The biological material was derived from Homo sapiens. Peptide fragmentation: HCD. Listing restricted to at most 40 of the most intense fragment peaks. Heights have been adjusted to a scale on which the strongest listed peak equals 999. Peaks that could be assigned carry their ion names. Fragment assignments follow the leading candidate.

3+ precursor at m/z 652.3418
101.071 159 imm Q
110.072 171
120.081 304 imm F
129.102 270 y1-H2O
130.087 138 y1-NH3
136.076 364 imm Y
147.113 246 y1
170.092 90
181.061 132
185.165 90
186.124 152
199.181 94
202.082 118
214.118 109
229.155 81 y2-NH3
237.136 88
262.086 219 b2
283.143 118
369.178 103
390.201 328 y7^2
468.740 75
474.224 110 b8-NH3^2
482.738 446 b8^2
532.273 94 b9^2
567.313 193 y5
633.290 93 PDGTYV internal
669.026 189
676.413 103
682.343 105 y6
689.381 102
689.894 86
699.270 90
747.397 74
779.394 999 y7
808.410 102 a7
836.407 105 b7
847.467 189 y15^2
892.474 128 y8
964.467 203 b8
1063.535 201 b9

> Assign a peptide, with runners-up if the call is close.
NM(ox)LSRFAQVLPDGTYVK, probability 99%

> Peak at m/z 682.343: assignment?
You are looking at y6 at m/z 682.343, which corresponds to the last 6 residues (DGTYVK), charge 1+.